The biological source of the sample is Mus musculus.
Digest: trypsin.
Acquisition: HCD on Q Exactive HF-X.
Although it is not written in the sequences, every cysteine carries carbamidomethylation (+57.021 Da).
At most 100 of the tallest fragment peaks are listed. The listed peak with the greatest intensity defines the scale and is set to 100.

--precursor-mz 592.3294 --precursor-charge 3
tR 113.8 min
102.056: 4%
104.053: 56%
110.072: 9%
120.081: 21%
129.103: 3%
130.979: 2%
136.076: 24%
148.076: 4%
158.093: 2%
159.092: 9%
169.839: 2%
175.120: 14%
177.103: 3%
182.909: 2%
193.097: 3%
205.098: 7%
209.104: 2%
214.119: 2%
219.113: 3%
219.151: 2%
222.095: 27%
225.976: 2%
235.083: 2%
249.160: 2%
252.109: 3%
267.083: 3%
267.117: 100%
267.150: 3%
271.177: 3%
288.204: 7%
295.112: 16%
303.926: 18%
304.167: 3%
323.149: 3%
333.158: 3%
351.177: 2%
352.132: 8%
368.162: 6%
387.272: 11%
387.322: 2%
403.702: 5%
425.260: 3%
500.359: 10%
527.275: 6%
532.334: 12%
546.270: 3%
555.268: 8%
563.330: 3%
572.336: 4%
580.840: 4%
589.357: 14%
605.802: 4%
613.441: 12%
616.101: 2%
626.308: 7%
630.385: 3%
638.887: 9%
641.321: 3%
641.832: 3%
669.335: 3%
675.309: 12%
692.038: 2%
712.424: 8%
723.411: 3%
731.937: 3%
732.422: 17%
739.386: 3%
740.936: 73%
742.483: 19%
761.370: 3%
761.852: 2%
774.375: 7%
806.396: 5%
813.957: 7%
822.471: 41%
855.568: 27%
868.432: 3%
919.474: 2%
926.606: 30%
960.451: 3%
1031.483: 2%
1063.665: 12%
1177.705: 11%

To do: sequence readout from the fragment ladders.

For precursor m/z 592.3294 and charge 3+: neutral mass 1773.966 Da.

From the C-terminus, the y series, with water plus one proton (19.018) as its origin:
y1 175.120: +156.102 = R
y2 288.204: +113.084 = L/I
y3 387.272: +99.068 = V
y4 500.359: +113.087 = L/I
y5 613.441: +113.082 = L/I
y6 742.483: +129.042 = E
y7 855.568: +113.085 = L/I
y8 926.606: +71.038 = A
y9 1063.665: +137.059 = H
y10 1177.705: +114.040 = N
From the last y ion to the intact peptide (MH+): 597.27 = a gap, left open

For the b series, read from the N-terminus and start from a proton (1.007):
b2 295.112: +294.105 = maybe F + M(+15.99), or M + Y; order not shown
b3 352.132: +57.020 = G

b 352.132 plus y 1177.705 differs from the neutral mass plus two protons by 246.14 = maybe F + V; order not shown

Partial sequence: {294.105}G{246.14}NHALELLVLR. Any L could be I.

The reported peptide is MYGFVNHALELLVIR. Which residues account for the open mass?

MY weighs 294.104, for the gap of 294.105.
FV weighs 246.137, for the gap of 246.14.
The whole peptide comes to 1773.960 Da, against 1773.966 measured.

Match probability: 99%
Interpreted peaks:
y1	175.120
y2	288.204
y3	387.272
y4	500.359
y5	613.441
y6	742.483
y7	855.568
y8	926.606
y9	1063.665
y9(2+)	532.334
y10	1177.705
y10(2+)	589.357
y11(2+)	638.887
y12(2+)	712.424
y13(2+)	740.936
y14(2+)	822.471
b2	295.112
b3	352.132
y1-NH3	158.093
y2-NH3	271.177
y10-NH3(2+)	580.840
y13-H2O(2+)	731.937
y13-NH3(2+)	732.422
y14-NH3(2+)	813.957
a2	267.117
internal GF-CO	177.103
internal GF	205.098
internal HA	209.104
internal VN	214.119
internal NH	252.109
internal GFV	304.167
internal NHA	323.149
internal VNH	351.177
internal YGF	368.162
E immonium	102.056
M immonium	104.053
H immonium	110.072
F immonium	120.081
Y immonium	136.076